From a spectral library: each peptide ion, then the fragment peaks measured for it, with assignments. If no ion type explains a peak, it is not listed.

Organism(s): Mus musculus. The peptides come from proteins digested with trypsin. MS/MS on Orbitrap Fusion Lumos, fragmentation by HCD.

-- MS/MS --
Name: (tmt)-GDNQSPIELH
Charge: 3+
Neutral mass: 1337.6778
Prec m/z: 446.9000
{156.077, 90}(y(1)) {183.149, 41}(internal PI-CO) {211.144, 29}(internal PI) {215.139, 7}(internal IE-CO) {230.170, 27}(cleaved tag)
{243.134, 8}(internal IE) {251.150, 9}(y(2)-H2O) {269.161, 33}(y(2)) {287.192, 34}(b(1)) {304.674, 6}(y(5)++)
{340.187, 48}(internal PIE) {380.193, 16}(y(3)-H2O) {398.203, 16}(y(3)) {402.219, 100}(b(2)) {427.218, 6}(internal SPIE)
{453.271, 11}(internal PIEL) {488.267, 19}(a(3)) {498.251, 8}(b(3)-H2O) {499.235, 3}(b(3)-NH3) {511.288, 11}(y(4))
{516.262, 72}(b(3)) {608.341, 16}(y(5)) {616.325, 29}(a(4)) {627.294, 8}(b(4)-NH3) {644.320, 31}(b(4))
How sure: 99%

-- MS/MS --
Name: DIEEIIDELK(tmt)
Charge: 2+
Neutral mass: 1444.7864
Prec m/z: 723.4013
{201.123, 99}(a(2)) {215.139, 5}(internal IE-CO) {229.118, 50}(b(2)) {230.170, 39}(cleaved tag) {231.098, 6}(internal EE-CO)
{241.082, 17}(internal EE-H2O) {243.133, 6}(internal IE) {245.076, 4}(internal DE) {259.092, 51}(internal EE) {330.165, 4}(a(3))
{340.151, 5}(b(3)-H2O) {342.202, 4}(internal IID) {354.167, 4}(internal IEE-H2O) {358.161, 52}(b(3)) {372.176, 14}(internal IEE)
{376.276, 89}(y(1)) {459.209, 7}(a(4)) {469.193, 8}(b(4)-H2O) {487.204, 51}(b(4)) {489.360, 61}(y(2))
{582.274, 4}(b(5)-H2O) {600.288, 4}(b(5)) {600.392, 12}(y(3)-H2O) {618.403, 58}(y(3)) {733.429, 100}(y(4))
{828.501, 5}(y(5)-H2O) {846.513, 92}(y(5)) {959.596, 24}(y(6)) {1088.638, 11}(y(7)) {1217.687, 5}(y(8))
How sure: 99%

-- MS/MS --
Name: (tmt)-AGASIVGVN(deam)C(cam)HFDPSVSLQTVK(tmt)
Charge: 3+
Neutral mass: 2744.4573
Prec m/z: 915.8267
{230.170, 52}(cleaved tag) {298.096, 18}(internal C(cam)H) {301.207, 18}(b(1)) {358.228, 8}(b(2)) {371.193, 6}(internal VGVN(deam))
{376.275, 68}(y(1)) {400.161, 23}(internal HFD) {401.271, 6}(a(3)) {413.124, 6}(internal N(deam)C(cam)H) {429.266, 23}(b(3))
{475.344, 30}(y(2)) {488.303, 6}(a(4)) {516.298, 56}(b(4)) {560.192, 21}(internal N(deam)C(cam)HF) {576.392, 53}(y(3))
{601.387, 30}(a(5)) {611.371, 12}(b(5)-H2O) {629.382, 78}(b(5)) {648.832, 14}(b(11)++) {686.441, 6}(y(4)-H2O)
{687.425, 11}(y(4)-NH3) {700.457, 9}(a(6)) {704.450, 36}(y(4)) {722.366, 7}(b(12)++) {728.451, 68}(b(6))
{779.879, 35}(b(13)++) {780.381, 42}(b(13)++ iso1) {785.472, 97}(b(7)) {817.535, 28}(y(5)) {856.545, 14}(a(8))
{884.541, 64}(b(8)) {904.566, 57}(y(6)) {999.569, 60}(b(9)) {1003.633, 17}(y(7)) {1090.667, 18}(y(8))
{1131.601, 18}(a(10)) {1159.598, 49}(b(10)) {1169.705, 11}(y(9)-H2O) {1187.720, 100}(y(9)) {1302.749, 25}(y(10))
{1449.817, 13}(y(11)) {1450.819, 14}(y(11) iso1) {1558.750, 7}(b(13)) {1559.751, 8}(b(13) iso1)
How sure: 99%